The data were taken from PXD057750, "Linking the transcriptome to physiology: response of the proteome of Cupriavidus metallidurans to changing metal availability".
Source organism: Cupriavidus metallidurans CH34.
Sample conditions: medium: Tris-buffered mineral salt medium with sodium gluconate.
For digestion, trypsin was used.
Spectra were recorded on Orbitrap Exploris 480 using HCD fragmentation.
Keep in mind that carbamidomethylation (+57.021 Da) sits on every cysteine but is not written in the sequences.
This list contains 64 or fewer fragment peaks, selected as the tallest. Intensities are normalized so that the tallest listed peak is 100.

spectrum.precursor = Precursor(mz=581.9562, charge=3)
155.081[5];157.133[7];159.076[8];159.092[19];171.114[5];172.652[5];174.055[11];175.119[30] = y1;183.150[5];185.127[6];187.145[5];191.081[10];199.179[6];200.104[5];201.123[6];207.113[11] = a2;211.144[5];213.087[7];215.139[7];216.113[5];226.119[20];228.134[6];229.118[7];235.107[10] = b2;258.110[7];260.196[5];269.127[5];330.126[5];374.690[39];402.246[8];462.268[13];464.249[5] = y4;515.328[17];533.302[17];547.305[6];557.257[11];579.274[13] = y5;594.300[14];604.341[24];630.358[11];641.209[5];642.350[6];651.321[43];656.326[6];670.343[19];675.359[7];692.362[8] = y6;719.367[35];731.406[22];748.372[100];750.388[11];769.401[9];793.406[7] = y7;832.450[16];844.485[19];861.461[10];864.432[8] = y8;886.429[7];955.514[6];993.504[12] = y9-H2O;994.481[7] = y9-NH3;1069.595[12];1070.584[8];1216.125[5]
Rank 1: AYAADQLFATLDTTSR [highly likely, 90%]
Chemical formula: C76H118N20O27; Theoretical neutral mass: 1742.8475 Da; Intensity explained: 14%; Backbone bonds with an ion: 7 of 15; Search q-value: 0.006; Source protein: GTPase HflX (hflX, Q1LLJ7); Neutral mass: 1742.847 Da
Further peaks fit a co-eluting peptide: LAEEAGVVLLPGGGFGTR (3+, m/z 581.65): 185.127 is b2; 594.300 is y6; 651.321 is y7; 670.343 is b7; 748.372 is y8; 861.461 is y9